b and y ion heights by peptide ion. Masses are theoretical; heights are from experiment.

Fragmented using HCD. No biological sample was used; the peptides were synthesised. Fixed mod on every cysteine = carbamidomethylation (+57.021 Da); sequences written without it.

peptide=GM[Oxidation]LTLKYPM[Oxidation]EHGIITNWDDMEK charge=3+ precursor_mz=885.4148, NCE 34
147.113 40 y1
276.155 29 y2
407.196 39 y3
522.223 42 y4
637.250 19 y5
729.838 32 y12++
794.359 16 y13++
823.329 20 y6
937.372 22 y7
1038.420 24 y8
1458.668 100 y12
1587.711 15 y13

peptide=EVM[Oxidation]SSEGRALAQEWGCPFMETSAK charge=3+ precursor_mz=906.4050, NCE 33
147.113 26 y1
218.150 16 y2
229.118 31 b2
305.182 23 y3
406.230 32 y4
535.272 17 y5
666.313 25 y6
813.381 100 y7

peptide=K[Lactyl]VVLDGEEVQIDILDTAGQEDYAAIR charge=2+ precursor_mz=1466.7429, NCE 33
175.119 56 y1
300.192 100 b2
399.260 64 b3
593.341 33 y5
1194.575 32 y11
1309.602 33 y12
1422.686 32 y13

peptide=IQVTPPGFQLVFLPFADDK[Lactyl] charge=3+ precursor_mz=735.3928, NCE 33
110.071 45 y1++
225.098 10 y3++
242.150 68 b2
341.218 89 b3
442.266 19 b4
667.293 11 y5
693.393 18 b7
764.346 100 y6
840.461 12 b8
877.430 27 y7
932.480 14 y16++
968.520 21 b9
1024.499 34 y8
1081.604 15 b10

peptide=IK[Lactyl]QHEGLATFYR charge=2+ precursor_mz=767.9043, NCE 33
175.119 41 y1
314.207 52 b2
338.182 7 y2
442.266 14 b3
485.251 6 y3
547.275 34 y9++
579.325 11 b4
586.298 19 y4
611.304 8 y10++
657.336 27 y5
708.367 11 b5
711.362 36 y11++
765.389 5 b6
770.420 8 y6
827.441 91 y7
878.473 7 b7
949.510 4 b8
956.484 77 y8
1050.558 3 b9
1093.542 100 y9
1197.626 4 b10
1221.601 62 y10

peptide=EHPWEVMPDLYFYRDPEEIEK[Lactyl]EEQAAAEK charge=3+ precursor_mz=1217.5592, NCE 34
147.113 15 y1
267.109 100 b2
276.155 13 y2
347.193 26 y3
364.162 11 b3
418.230 26 y4
489.267 19 y5
550.241 6 b4
617.325 9 y6
679.283 9 b5
746.368 11 y7
778.352 13 b6
875.411 10 y8
909.392 5 b7
989.943 3 b15++
1075.527 11 y9
1127.529 3 y18++
1204.569 7 y10
1265.603 7 y20++
1317.653 3 y11
1371.643 25 y22++
1437.163 9 y23++
1486.697 6 y24++
1551.218 5 y25++
1672.791 12 y14
1692.784 7 y27++

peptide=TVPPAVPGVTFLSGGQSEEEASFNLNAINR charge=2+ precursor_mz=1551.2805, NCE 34
175.119 69 y1
201.123 37 b2
289.162 44 y2
402.246 45 y3
466.266 100 b5
473.283 40 y4
565.334 78 b6
587.326 49 y5
700.410 38 y6
719.409 37 b8
814.453 58 y7
961.521 43 y8
1048.553 41 y9
1119.591 76 y10
1248.633 35 y11
1269.117 30 y24++
1377.676 60 y12
1451.223 19 y28++
1593.750 26 y14
1835.852 35 y17
1922.884 53 y18

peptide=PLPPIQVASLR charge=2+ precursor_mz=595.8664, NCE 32
175.119 23 y1
211.144 20 b2
273.174 5 y5++
288.203 4 y2
308.197 1 b3
375.235 6 y3
393.745 1 y7++
405.250 1 b4
442.272 23 y8++
446.272 1 y4
490.798 100 y9++
545.341 6 y5
673.399 4 y6
786.483 5 y7
883.536 12 y8
980.589 17 y9
1093.673 1 y10

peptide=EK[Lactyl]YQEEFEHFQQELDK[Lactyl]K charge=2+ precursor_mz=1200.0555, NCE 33
147.113 9 y1
330.166 46 b2
347.229 100 y2
462.256 31 y3
493.229 15 b3
575.340 12 y4
704.383 12 y5
1107.568 16 y8
1244.627 13 y9
1373.670 6 y10

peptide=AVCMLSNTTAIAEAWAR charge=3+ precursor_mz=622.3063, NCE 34
171.113 16 b2
175.119 20 y1
216.621 1 y3++
246.156 8 y2
331.143 23 b3
352.180 1 y6++
408.722 1 y7++
432.235 16 y3
462.184 7 b4
503.272 38 y4
545.288 1 y10++
575.268 8 b5
632.315 51 y5
662.300 3 b6
703.352 100 y6
776.343 2 b7
816.436 48 y7
877.391 3 b8
887.473 45 y8
978.438 1 b9
988.521 14 y9
1049.475 2 b10
1089.569 3 y10
1203.612 2 y11
1290.644 4 y12
1403.728 1 y13

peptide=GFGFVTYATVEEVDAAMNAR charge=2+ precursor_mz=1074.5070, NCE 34
175.119 78 y1
205.097 29 b2
262.119 52 b3
633.314 84 y6
748.341 38 y7
772.366 49 b7
820.883 25 y15++
847.409 32 y8
944.451 24 b9
976.452 55 y9
1105.494 54 y10
1204.563 38 y11
1305.610 76 y12
1376.647 60 y13
1515.700 100 b14
1539.711 55 y14
1640.758 51 y15